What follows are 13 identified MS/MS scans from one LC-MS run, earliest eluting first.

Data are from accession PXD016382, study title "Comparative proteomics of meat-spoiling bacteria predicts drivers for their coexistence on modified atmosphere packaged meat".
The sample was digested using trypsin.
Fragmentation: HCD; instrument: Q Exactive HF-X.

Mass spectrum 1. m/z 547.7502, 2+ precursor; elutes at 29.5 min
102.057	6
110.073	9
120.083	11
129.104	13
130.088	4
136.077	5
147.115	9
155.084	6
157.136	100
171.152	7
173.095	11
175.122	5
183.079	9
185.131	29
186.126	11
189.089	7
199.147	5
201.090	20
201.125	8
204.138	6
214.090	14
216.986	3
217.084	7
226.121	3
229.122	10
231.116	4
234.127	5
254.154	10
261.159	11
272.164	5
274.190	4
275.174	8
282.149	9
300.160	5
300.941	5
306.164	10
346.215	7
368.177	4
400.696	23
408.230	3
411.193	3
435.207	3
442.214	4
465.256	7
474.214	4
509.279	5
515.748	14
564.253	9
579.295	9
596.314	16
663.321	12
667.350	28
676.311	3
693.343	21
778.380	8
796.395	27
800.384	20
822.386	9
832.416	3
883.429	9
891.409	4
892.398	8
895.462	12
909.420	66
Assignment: FM[Oxidation]HVEEMR
Confidence in the match: fairly high
Lower-ranked matches: none close
PTMs: oxidation on M2 | Calculated mass: 1093.4685 Da | Precursor error: +15.8 ppm | Precursor neutral mass: 1093.486 Da
Fragment annotation: imm E = 102.057, imm H = 110.073, imm F = 120.083, y1 = 175.122, b2-64 = 231.116, y2 = 306.164, b3-64 = 368.177, y6(2+) = 400.696, y3 = 435.207, y7-64(2+) = 442.214, y7(2+) = 474.214, precursor-64(2+) = 515.748, y4 = 564.253, y5 = 663.321, y6 = 800.384
Likely co-fragmented peptide: EAVEASYAAGK, 2+, precursor 548.28. Ions: y1 = 147.115, b2 = 201.090, y2 = 204.138, y3 = 275.174, b3 = 300.160, y4 = 346.215, y5 = 509.279, y6 = 596.314, y7 = 667.350, y8 = 796.395, y9 = 895.462

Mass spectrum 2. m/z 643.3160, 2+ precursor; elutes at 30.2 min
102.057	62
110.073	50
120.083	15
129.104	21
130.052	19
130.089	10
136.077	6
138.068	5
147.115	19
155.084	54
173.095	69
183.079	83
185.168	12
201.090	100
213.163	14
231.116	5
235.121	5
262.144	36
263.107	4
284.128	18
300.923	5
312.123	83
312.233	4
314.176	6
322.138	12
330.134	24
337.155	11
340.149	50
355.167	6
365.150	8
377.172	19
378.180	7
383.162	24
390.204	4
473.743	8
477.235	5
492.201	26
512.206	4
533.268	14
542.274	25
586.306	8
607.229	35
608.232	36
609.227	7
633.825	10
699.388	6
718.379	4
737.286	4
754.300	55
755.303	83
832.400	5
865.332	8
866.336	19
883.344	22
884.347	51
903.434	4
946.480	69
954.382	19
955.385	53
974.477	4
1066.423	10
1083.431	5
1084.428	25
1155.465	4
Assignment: MAHPMQLSGGEK
Confidence in the match: high
Lower-ranked matches: none close
PTMs: none | Calculated mass: 1284.5955 Da | Precursor error: +17.1 ppm | Precursor neutral mass: 1284.617 Da
Fragment annotation: imm E = 102.057, imm H = 110.073, y1-18 = 129.104, y1-17 = 130.089, y1 = 147.115, b3-18 = 322.138, b3 = 340.149, y4 = 390.204, y9(2+) = 473.743, y5 = 477.235, y10-18(2+) = 533.268, y10(2+) = 542.274, y7 = 718.379, y8-17 = 832.400, y9 = 946.480

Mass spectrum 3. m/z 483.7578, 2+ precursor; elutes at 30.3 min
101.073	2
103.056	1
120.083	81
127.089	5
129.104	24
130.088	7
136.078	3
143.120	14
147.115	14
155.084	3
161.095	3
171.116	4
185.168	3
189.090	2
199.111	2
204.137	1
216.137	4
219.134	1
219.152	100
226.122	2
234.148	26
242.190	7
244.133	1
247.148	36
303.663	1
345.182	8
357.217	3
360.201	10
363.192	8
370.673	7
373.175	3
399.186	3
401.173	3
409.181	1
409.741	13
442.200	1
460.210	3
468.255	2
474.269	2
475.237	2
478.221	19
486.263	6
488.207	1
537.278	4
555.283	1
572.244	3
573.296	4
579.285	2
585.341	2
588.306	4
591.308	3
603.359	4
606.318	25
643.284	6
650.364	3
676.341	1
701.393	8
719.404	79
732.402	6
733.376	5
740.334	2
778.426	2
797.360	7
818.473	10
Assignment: TSQITSAMK
Confidence in the match: fairly high
Lower-ranked matches: none close
PTMs: none | Calculated mass: 965.4852 Da | Precursor error: +16.4 ppm | Precursor neutral mass: 965.501 Da
Fragment annotation: imm Q = 101.073, y1-18 = 129.104, y1-17 = 130.088, y1 = 147.115, a2 = 161.095, b2 = 189.090, y5 = 537.278, y6 = 650.364, y7 = 778.426
Likely co-fragmented peptide: FVLKDESK, 2+, precursor 483.28. Ions: y2 = 234.148, b2 = 247.148, y3 = 363.192, y4 = 478.221, b5 = 603.359, y5 = 606.318, y6 = 719.404, b6 = 732.402, y7 = 818.473

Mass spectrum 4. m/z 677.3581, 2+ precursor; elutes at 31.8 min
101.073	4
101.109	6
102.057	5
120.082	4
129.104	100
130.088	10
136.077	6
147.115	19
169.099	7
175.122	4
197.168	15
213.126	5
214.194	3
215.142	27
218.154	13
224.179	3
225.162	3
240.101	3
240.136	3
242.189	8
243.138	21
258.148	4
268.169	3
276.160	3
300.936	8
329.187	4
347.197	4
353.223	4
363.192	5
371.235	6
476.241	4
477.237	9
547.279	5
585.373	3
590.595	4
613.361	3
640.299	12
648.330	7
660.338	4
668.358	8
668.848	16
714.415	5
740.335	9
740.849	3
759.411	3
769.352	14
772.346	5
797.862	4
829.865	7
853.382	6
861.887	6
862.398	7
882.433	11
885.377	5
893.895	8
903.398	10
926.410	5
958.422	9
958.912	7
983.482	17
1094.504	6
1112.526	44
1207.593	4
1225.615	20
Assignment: KIETLEYNSEK
Confidence in the match: high
Lower-ranked matches: none close
PTMs: none | Calculated mass: 1352.6824 Da | Precursor error: +14.2 ppm | Precursor neutral mass: 1352.702 Da
Fragment annotation: a1 = 101.109, imm E = 102.057, y1-18 = 129.104, y1-17 = 130.088, imm Y = 136.077, y1 = 147.115, a2 = 214.194, b2-18 = 224.179, b2-17 = 225.162, b2 = 242.189, y2-18 = 258.148, y2 = 276.160, b3-18 = 353.223, y3 = 363.192, b3 = 371.235, y4 = 477.237, b5 = 585.373, y5 = 640.299, precursor-18(2+) = 668.358, precursor-17(2+) = 668.848, b6 = 714.415, y6 = 769.352, y7 = 882.433, y8 = 983.482, y9 = 1112.526, b10 = 1207.593, y10 = 1225.615

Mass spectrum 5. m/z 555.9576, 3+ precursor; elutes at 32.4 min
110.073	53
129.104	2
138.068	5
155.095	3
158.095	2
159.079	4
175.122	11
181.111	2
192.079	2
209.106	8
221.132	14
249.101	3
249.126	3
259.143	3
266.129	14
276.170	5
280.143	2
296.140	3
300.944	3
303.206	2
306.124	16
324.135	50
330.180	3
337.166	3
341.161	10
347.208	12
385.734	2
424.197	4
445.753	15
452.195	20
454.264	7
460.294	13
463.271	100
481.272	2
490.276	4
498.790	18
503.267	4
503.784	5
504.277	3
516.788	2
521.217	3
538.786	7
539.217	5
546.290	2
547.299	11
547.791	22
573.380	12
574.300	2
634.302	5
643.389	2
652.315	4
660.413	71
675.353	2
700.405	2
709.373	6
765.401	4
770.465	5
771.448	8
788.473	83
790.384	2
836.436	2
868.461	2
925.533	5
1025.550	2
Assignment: TFTGPHGGGGPGSGPVGVK
Confidence in the match: fairly high
Lower-ranked matches: none close
PTMs: none | Calculated mass: 1664.8271 Da | Precursor error: +14.3 ppm | Precursor neutral mass: 1664.851 Da
Fragment annotation: imm H = 110.073, y1-18 = 129.104, a2 = 221.132, b2 = 249.126, y3 = 303.206, y13-18(2+) = 504.277, y7 = 643.389, y8 = 700.405, y17(2+) = 709.373, y13 = 1025.550
Likely co-fragmented peptide: DAHQSLLATR, 2+, precursor 556.31. Ions: y1 = 175.122, y2 = 276.170, b3 = 324.135, y3 = 347.208, b4 = 452.195, y4 = 460.294, y5 = 573.380, b6 = 652.315, y6 = 660.413, b7 = 765.401, y7 = 788.473, b8 = 836.436, y8 = 925.533

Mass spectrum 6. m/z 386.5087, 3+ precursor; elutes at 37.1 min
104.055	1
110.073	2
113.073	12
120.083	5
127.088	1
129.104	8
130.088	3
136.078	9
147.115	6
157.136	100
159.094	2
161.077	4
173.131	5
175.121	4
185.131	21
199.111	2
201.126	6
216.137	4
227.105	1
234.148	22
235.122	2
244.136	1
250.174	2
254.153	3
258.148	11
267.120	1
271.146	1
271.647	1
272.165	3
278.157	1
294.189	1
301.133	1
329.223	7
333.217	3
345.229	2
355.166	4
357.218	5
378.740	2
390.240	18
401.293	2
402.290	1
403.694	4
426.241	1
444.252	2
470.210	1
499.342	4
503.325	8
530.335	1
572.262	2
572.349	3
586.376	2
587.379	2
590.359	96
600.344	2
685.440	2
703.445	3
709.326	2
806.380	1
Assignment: GMYPHYMMK
Confidence in the match: fairly high
Lower-ranked matches: none close
PTMs: none | Calculated mass: 1156.4868 Da | Precursor error: +15.1 ppm | Precursor neutral mass: 1156.504 Da
Fragment annotation: imm M = 104.055, imm H = 110.073, y1-18 = 129.104, y1-17 = 130.088, imm Y = 136.078, y1 = 147.115, a2 = 161.077, y2 = 278.157, y5(2+) = 355.166, y6(2+) = 403.694, y4 = 572.262, y5 = 709.326, y6 = 806.380

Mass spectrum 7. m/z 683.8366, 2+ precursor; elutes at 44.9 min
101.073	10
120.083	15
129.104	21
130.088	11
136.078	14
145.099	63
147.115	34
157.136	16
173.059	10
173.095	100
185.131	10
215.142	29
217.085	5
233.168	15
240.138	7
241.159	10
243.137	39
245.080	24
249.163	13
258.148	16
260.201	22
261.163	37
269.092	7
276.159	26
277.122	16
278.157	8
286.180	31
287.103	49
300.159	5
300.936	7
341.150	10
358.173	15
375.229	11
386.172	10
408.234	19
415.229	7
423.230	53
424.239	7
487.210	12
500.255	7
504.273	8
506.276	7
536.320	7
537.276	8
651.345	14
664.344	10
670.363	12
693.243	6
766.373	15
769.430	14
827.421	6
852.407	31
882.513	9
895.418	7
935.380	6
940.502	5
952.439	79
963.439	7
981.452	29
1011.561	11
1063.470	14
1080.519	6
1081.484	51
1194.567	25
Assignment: TALEGEDFEDIK
Confidence in the match: fairly high
Lower-ranked matches: none close
PTMs: none | Calculated mass: 1365.6300 Da | Precursor error: +21.0 ppm | Precursor neutral mass: 1365.659 Da
Fragment annotation: imm F = 120.083, y1-18 = 129.104, y1-17 = 130.088, a2 = 145.099, y1 = 147.115, AL-28 internal = 157.136, b2 = 173.095, AL internal = 185.131, LE-28 internal = 215.142, ED-28 internal = 217.085, LE internal = 243.137, ED internal = 245.080, y2 = 260.201, FE internal = 277.122, b3 = 286.180, LEG internal = 300.159, y3 = 375.229, b4 = 415.229, y4 = 504.273, y5 = 651.345, y6 = 766.373, y7 = 895.418, y8 = 952.439, y9-18 = 1063.470, y9 = 1081.484, y10 = 1194.567
Likely co-fragmented peptide: DGNVEGMSADIMK, 2+, precursor 683.81. Ions: b2 = 173.059, y2 = 278.157, b3 = 287.103, b4 = 386.172, y6 = 664.344, y8 = 852.407, y9 = 981.452, y10 = 1080.519

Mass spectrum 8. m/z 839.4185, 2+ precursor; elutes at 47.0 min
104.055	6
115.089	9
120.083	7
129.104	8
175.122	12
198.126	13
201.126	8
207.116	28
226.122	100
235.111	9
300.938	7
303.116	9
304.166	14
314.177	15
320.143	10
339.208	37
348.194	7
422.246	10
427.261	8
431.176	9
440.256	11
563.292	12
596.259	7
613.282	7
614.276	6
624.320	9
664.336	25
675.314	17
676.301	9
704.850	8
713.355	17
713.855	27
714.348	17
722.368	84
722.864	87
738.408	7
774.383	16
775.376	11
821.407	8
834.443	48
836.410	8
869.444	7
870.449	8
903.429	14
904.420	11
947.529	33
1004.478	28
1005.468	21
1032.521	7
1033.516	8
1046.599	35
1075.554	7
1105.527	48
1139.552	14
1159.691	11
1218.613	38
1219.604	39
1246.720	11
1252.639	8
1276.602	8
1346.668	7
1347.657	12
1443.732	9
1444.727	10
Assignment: SFPQLTTEVQENER
Confidence in the match: high
Lower-ranked matches: none close
PTMs: none | Calculated mass: 1676.8006 Da | Precursor error: +13.0 ppm | Precursor neutral mass: 1676.822 Da
Fragment annotation: imm F = 120.083, y1 = 175.122, a2 = 207.116, b2 = 235.111, y2 = 304.166, PQL internal = 339.208, PQLT internal = 440.256, y5 = 675.314, y12-17(2+) = 713.855, y12(2+) = 722.368, y12(2+) M+1 = 722.864, y6 = 774.383, y7 = 903.429, y8 = 1004.478, y9 = 1105.527, y10 = 1218.613, y11 = 1346.668, y12 = 1443.732, y12 M+1 = 1444.727

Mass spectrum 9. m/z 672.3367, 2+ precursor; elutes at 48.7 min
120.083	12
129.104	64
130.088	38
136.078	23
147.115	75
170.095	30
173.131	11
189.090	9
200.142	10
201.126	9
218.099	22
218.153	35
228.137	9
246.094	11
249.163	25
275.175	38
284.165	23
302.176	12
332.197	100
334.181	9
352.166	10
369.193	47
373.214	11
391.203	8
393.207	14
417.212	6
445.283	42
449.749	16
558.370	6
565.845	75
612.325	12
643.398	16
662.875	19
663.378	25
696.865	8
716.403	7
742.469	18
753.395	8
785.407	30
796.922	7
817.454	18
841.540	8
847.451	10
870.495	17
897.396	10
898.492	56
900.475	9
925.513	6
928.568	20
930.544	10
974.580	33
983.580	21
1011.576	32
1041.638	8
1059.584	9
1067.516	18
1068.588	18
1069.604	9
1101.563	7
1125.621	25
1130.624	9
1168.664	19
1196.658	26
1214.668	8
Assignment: YIGIIDYDSER
Confidence in the match: fairly high
Lower-ranked matches: none close
PTMs: none | Calculated mass: 1342.6405 Da | Precursor error: +13.6 ppm | Precursor neutral mass: 1342.659 Da
Fragment annotation: imm Y = 136.078, a2 = 249.163, b3 = 334.181, y7 = 897.396, y9 = 1067.516

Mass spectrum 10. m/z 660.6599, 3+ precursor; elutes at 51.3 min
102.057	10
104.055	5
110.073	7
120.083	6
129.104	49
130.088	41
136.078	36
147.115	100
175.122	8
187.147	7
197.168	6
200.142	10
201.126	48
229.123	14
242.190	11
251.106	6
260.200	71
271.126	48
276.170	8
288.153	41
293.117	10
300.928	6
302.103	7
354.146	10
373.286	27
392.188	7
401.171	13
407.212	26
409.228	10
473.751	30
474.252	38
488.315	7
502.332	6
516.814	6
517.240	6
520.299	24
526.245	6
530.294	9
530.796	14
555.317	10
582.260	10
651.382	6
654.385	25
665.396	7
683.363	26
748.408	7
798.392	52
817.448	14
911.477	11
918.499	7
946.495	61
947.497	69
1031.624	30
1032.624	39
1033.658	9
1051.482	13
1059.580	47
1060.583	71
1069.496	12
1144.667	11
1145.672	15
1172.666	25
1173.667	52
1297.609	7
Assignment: DISEHPSTTTIDYLMTR
Confidence in the match: high
Lower-ranked matches: none close
PTMs: none | Calculated mass: 1978.9306 Da | Precursor error: +13.8 ppm | Precursor neutral mass: 1978.958 Da
Fragment annotation: imm E = 102.057, imm M = 104.055, imm H = 110.073, imm Y = 136.078, y1 = 175.122, a2 = 201.126, b2 = 229.123, y2 = 276.170, SEH internal = 354.146, IDY internal = 392.188, y3 = 407.212, y4 = 520.299, b10-18(2+) = 526.245, b5 = 582.260, y5 = 683.363, y6 = 798.392, y7 = 911.477, b10-18 = 1051.482, b10 = 1069.496, b12 = 1297.609

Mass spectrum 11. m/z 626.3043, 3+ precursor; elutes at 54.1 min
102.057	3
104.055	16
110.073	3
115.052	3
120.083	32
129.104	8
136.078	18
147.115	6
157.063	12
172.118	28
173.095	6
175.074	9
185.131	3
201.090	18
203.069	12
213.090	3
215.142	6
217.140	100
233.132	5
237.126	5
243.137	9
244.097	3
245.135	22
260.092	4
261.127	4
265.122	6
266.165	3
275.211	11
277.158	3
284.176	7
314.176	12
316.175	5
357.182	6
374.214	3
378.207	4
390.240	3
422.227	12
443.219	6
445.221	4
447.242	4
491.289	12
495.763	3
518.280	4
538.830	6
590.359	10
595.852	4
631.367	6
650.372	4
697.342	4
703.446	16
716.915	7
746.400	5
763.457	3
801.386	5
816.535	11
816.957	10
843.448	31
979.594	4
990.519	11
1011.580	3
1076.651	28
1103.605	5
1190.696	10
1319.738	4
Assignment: SDGSYTYLFPDIAYHK
Confidence in the match: high
Lower-ranked matches: none close
PTMs: none | Calculated mass: 1875.8679 Da | Precursor error: +12.3 ppm | Precursor neutral mass: 1875.891 Da
Fragment annotation: imm H = 110.073, imm F = 120.083, y1-18 = 129.104, imm Y = 136.078, y1 = 147.115, a2 = 175.074, b2 = 203.069, b3 = 260.092, y2-18 = 266.165, y2 = 284.176, TYL internal = 378.207, y7(2+) = 422.227, y3 = 447.242, y8(2+) = 495.763, y4 = 518.280, y5 = 631.367, PDIAYH internal = 697.342, y6 = 746.400, y7 = 843.448, y8 = 990.519, y9 = 1103.605
Likely co-fragmented peptide: MIAELENPYILVTDKK, 3+, precursor 626.35. Ions: b2 = 245.135, y2 = 275.211, b3 = 316.175, y3 = 390.240, b4 = 445.221, y4 = 491.289, y5 = 590.359, y6 = 703.446, y7 = 816.535, y8 = 979.594, y9 = 1076.651, y10 = 1190.696, y11 = 1319.738

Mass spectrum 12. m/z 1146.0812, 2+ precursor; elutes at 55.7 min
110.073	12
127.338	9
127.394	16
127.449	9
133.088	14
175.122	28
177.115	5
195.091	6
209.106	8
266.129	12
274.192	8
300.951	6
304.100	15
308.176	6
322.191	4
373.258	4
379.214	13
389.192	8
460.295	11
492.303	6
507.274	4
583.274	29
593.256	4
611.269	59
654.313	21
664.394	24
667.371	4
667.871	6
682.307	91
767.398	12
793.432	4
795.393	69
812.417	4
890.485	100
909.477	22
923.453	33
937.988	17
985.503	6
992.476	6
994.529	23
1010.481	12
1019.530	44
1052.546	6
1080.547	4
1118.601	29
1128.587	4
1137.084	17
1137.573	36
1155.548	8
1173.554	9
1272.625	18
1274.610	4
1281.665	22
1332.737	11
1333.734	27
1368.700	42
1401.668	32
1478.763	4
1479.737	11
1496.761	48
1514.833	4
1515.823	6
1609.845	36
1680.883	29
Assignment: MGDIGHAIQSYVEPEGFSVVR
Confidence in the match: high
Lower-ranked matches: none close
PTMs: none | Calculated mass: 2290.1052 Da | Precursor error: +18.6 ppm | Precursor neutral mass: 2290.148 Da
Fragment annotation: imm H = 110.073, y1 = 175.122, GH internal = 195.091, HA internal = 209.106, GHA internal = 266.129, y2 = 274.192, b3 = 304.100, IGH internal = 308.176, HAI internal = 322.191, y3 = 373.258, IGHA internal = 379.214, y4 = 460.295, a6 = 583.274, b6-18 = 593.256, b6 = 611.269, a7 = 654.313, b7 = 682.307, a8 = 767.398, y7 = 793.432, b8 = 795.393, y8 = 890.485, y16(2+) = 909.477, b9 = 923.453, y17(2+) = 937.988, b10-18 = 992.476, y18(2+) = 994.529, b10 = 1010.481, y9 = 1019.530, y20(2+) = 1080.547, y10 = 1118.601, precursor-17(2+) = 1137.573, b11-18 = 1155.548, b11 = 1173.554, b12 = 1272.625, y11 = 1281.665, y12 = 1368.700, b13 = 1401.668, y13-17 = 1479.737, y13 = 1496.761, y14 = 1609.845, y15 = 1680.883

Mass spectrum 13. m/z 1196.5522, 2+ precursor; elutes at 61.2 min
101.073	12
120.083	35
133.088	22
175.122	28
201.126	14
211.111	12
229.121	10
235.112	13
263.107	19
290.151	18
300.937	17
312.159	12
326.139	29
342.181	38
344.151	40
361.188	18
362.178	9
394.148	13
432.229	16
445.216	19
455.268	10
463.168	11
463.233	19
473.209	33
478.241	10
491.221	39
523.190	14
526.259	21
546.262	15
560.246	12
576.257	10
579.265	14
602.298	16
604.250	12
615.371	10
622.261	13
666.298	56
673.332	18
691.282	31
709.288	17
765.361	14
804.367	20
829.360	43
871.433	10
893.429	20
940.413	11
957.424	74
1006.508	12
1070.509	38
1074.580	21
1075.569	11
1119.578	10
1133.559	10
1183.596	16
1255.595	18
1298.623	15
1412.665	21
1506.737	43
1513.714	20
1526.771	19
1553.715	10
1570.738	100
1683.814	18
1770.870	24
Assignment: EVDFMSIGTNDLIQYSM[Oxidation]AADR
Confidence in the match: fairly high
Lower-ranked matches: none close
PTMs: oxidation on M17 | Calculated mass: 2391.0723 Da | Precursor error: +7.3 ppm | Precursor neutral mass: 2391.090 Da
Fragment annotation: imm Q = 101.073, imm F = 120.083, y1 = 175.122, a2 = 201.126, b2-18 = 211.111, b2 = 229.121, DF-28 internal = 235.112, DF internal = 263.107, y2 = 290.151, b3-18 = 326.139, b3 = 344.151, y3 = 361.188, VDF internal = 362.178, DFM internal = 394.148, y4 = 432.229, b4-18 = 473.209, b4 = 491.221, y5 = 579.265, y6-64 = 602.298, b5-18 = 604.250, b5 = 622.261, y6 = 666.298, b6-18 = 691.282, b6 = 709.288, y7-64 = 765.361, b7-18 = 804.367, y7 = 829.360, y8-64 = 893.429, y8 = 957.424, y9-64 = 1006.508, y9 = 1070.509, y10 = 1183.596, y11 = 1298.623, y12 = 1412.665, y14-64 = 1506.737, y13 = 1513.714, y14-17 = 1553.715, y14 = 1570.738, y15 = 1683.814, y16 = 1770.870